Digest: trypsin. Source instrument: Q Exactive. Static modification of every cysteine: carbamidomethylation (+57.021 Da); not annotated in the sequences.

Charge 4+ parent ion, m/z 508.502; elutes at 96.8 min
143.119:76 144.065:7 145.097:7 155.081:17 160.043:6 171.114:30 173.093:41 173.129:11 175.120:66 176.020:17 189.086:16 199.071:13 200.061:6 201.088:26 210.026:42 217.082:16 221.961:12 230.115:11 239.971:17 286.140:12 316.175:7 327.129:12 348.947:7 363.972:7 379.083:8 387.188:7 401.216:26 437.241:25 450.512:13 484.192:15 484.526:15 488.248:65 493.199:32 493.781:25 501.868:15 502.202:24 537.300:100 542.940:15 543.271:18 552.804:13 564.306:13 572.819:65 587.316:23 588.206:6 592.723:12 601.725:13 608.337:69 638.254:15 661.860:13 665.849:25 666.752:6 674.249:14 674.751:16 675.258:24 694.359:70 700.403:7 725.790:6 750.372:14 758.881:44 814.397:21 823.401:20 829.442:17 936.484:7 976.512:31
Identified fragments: 143.119 a2, 171.114 b2, 175.120 y1, 189.086 int(DT-CO), 199.071 int(DT-H2O), 217.082 int(DT), 230.115 int(TQ), 286.140 b3, 316.175 y4^2, 387.188 b4, 437.241 y6^2, 493.781 y7^2, 537.300 y8^2, 564.306 y9-NH3^2, 572.819 y9^2, 608.337 y10^2, 665.849 y11^2, 694.359 y12^2, 750.372 y13-NH3^2, 758.881 y13^2, 814.397 y14-NH3^2
Putative peptide: AVDTQEGDAASLLEHYRR
How sure: almost certain, 99%
Not ruled out: n/a
Mods: none
Matched intensity: 50%
Backbone bonds with an ion: 13 of 17
Order not shown by the fragments: A1-V2, L13-E14, H15-R17